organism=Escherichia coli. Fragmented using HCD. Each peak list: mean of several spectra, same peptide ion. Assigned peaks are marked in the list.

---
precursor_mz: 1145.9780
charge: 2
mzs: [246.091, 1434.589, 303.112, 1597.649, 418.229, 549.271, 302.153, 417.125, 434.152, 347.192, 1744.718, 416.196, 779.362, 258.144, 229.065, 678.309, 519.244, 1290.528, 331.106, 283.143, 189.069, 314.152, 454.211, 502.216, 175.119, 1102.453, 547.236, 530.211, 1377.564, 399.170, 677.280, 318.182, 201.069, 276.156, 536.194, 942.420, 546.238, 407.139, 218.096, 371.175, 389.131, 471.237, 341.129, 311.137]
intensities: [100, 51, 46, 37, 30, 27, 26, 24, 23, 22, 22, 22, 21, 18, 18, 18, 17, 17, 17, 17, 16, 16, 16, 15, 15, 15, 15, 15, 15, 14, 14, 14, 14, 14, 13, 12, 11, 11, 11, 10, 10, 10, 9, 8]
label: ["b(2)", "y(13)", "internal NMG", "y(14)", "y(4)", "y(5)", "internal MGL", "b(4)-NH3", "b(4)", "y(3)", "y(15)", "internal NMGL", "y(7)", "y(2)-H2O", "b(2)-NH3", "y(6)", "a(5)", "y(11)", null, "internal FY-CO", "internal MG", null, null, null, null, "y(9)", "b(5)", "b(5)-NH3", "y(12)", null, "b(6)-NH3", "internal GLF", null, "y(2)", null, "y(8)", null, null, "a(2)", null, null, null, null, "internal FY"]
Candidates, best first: {"MNMGLFYGSSTC[Carbamidomethyl]YTEMAAEK": "almost certain"}
PTMs: carbamidomethylation on C12
Molecular formula: C97H147N23O33S4
Explained intensity: 79%
Bonds covered: 15 of 19
Protein match: Flavodoxin 2 (fldB, P0ABY4)
Organism: Escherichia coli
Order taken from the database: M1-N2, M3-G4, S10-T11, E19-K20